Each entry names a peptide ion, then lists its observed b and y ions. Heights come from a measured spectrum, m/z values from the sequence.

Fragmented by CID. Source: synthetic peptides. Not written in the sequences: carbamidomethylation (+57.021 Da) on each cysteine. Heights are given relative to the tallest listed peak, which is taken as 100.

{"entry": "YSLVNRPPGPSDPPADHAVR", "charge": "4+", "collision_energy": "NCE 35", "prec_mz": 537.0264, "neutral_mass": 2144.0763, "mz": [161.433, 173.116, 175.119, 223.454, 251.103, 255.805, 274.187, 288.156, 299.159, 334.677, 345.224, 364.187, 367.203, 383.204, 387.860, 406.867, 431.730, 439.218, 463.255, 464.256, 471.569, 482.283, 489.244, 492.767, 523.602, 532.760, 541.293, 577.298, 581.286, 584.809, 597.310, 600.960, 609.797, 624.639, 632.334, 642.323, 657.662, 658.323, 661.345, 668.347, 733.399, 739.375, 765.400, 774.894, 784.900, 830.452, 832.407, 841.922, 862.453, 891.456, 900.937, 927.505, 977.480, 984.526, 985.990, 1064.512, 1168.611], "intensity": [1, 1, 1, 4, 4, 1, 1, 1, 1, 1, 1, 2, 1, 1, 1, 1, 100, 1, 4, 1, 3, 1, 1, 1, 2, 1, 1, 1, 1, 1, 1, 1, 1, 1, 35, 26, 1, 1, 8, 1, 1, 1, 1, 1, 1, 1, 1, 2, 1, 1, 1, 1, 1, 1, 1, 1, 1], "annotation": ["y4 3+", "y3 2+", "y1", "y6 3+", "b2", "y7 3+", "y2", "y8 3+", "y5 2+", "y6 2+", "y3", "b3", "b6 2+", "y7 2+", "y11 3+", "y12 3+", "y8 2+", "y13 3+", "b4", "b8 2+", "y14 3+", "y4", "y9 2+", "b9 2+", "y15 3+", "y10 2+", "b10 2+", "b5", "y11 2+", "b11 2+", "y5", "b17 3+", "y12 2+", "b18 3+", "y18 3+", "b12 2+", "b19 3+", "y13 2+", "y19 3+", "y6", "b6", "b14 2+", "y7", "b15 2+", "y15 2+", "b7", "b16 2+", "y16 2+", "y8", "y17 2+", "b17 2+", "b8", "y9", "b9", "b19 2+", "y10", "b11"]}

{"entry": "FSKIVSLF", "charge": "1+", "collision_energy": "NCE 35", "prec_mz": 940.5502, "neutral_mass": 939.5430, "mz": [279.170, 363.203, 366.202, 465.271, 476.287, 575.355, 578.355, 662.387, 706.450, 775.471, 793.482], "intensity": [1, 4, 1, 1, 13, 27, 1, 14, 6, 100, 3], "annotation": ["y2", "b3", "y3", "y4", "b4", "b5", "y5", "b6", "y6", "b7", "y7"]}

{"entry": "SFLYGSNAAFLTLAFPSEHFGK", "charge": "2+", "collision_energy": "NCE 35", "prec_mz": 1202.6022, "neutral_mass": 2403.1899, "mz": [348.192, 351.203, 488.262, 511.255, 568.277, 617.304, 617.317, 655.309, 673.859, 704.336, 747.393, 769.352, 801.389, 840.389, 911.426, 947.478, 948.457, 1019.495, 1029.010, 1058.494, 1085.552, 1101.039, 1129.549, 1132.579, 1159.086, 1171.578, 1233.626, 1272.626, 1346.710, 1385.710, 1456.747, 1493.779, 1564.816, 1603.816, 1635.853, 1700.868, 1749.896, 1836.928, 1893.949, 1916.943], "intensity": [1, 1, 3, 1, 1, 2, 2, 3, 2, 4, 2, 1, 100, 8, 8, 6, 92, 70, 10, 9, 10, 2, 2, 34, 2, 14, 49, 8, 35, 9, 12, 37, 25, 14, 13, 1, 7, 4, 9, 1], "annotation": ["b3", "y3", "y4", "b4", "b5", "y5", "y11 2+", "b6", "y12 2+", "y6", "y13 2+", "b7", "y7", "b8", "b9", "y18 2+", "y8", "y9", "y19 2+", "b10", "y20 2+", "b20 2+", "b21 2+", "y10", "y21 2+", "b11", "y11", "b12", "y12", "b13", "b14", "y13", "y14", "b15", "y15", "b16", "y16", "y17", "y18", "b18"]}

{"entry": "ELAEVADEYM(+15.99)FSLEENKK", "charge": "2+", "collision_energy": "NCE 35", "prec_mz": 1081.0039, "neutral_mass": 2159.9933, "mz": [314.171, 389.251, 443.214, 518.293, 542.282, 571.282, 613.319, 647.336, 652.813, 717.334, 728.346, 760.420, 774.848, 847.452, 857.389, 859.901, 924.422, 994.520, 1007.951, 1016.483, 1020.452, 1141.556, 1167.487, 1304.619, 1314.556, 1401.588, 1433.662, 1548.689, 1619.726, 1643.714, 1718.794, 1772.757, 1886.800, 1918.874], "intensity": [2, 17, 21, 22, 22, 1, 15, 27, 4, 16, 24, 33, 7, 74, 25, 53, 45, 76, 20, 90, 22, 54, 14, 93, 19, 8, 100, 87, 98, 18, 30, 8, 5, 1], "annotation": ["b3", "y3", "b4", "y4", "b5", "y9 2+", "b6", "y5", "y10 2+", "y11 2+", "b7", "y6", "y12 2+", "y7", "b8", "y14 2+", "y15 2+", "y8", "b17 2+", "y17 2+", "b9", "y9", "b10", "y10", "b11", "b12", "y11", "y12", "y13", "b14", "y14", "b15", "b16", "y16"]}

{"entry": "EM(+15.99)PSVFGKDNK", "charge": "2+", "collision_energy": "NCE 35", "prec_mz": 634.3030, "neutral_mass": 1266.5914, "mz": [261.156, 277.085, 281.153, 374.138, 376.183, 404.222, 446.715, 461.170, 496.264, 504.229, 504.278, 560.238, 561.250, 561.299, 569.782, 707.307, 708.367, 764.328, 807.436, 892.423, 894.468, 991.521, 1007.450, 1121.493, 1138.556], "intensity": [24, 18, 1, 1, 5, 1, 1, 2, 39, 4, 4, 7, 15, 15, 19, 6, 27, 2, 6, 3, 4, 100, 29, 6, 6], "annotation": ["y2", "b2", "y5 2+", "b3", "y3", "y7 2+", "b8 2+", "b4", "y9 2+", "b9 2+", "y4", "b5", "b10 2+", "y5", "y10 2+", "b6", "y6", "b7", "y7", "b8", "y8", "y9", "b9", "b10", "y10"]}

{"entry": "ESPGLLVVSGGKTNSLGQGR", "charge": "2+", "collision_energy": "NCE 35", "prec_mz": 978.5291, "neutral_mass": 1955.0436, "mz": [314.135, 360.199, 371.156, 417.220, 484.240, 509.275, 530.305, 581.302, 597.324, 613.343, 617.337, 630.836, 670.364, 680.371, 696.393, 731.379, 736.913, 770.422, 795.461, 832.427, 862.963, 870.492, 882.493, 891.473, 914.008, 939.515, 960.522, 996.536, 1017.544, 1074.565, 1124.631, 1161.597, 1225.679, 1260.666, 1339.722, 1359.734, 1426.754, 1472.818, 1539.838, 1596.859, 1642.923, 1724.918, 1739.976, 1781.939, 1827.008], "intensity": [1, 1, 1, 6, 2, 1, 3, 2, 7, 1, 5, 2, 1, 6, 9, 8, 10, 1, 8, 18, 1, 100, 4, 1, 19, 2, 25, 1, 11, 29, 2, 56, 2, 48, 2, 21, 1, 8, 2, 1, 1, 1, 1, 1, 1], "annotation": ["b3", "y3", "b4", "y4", "b5", "y10 2+", "y5", "y12 2+", "b6", "b13 2+", "y6", "y13 2+", "b14 2+", "y14 2+", "b7", "y7", "y15 2+", "b16 2+", "b8", "y8", "b18 2+", "y18 2+", "b9", "b19 2+", "y19 2+", "b10", "y9", "b11", "y10", "y11", "b12", "y12", "b13", "y13", "b14", "y14", "b15", "y15", "b16", "b17", "y17", "b18", "y18", "b19", "y19"]}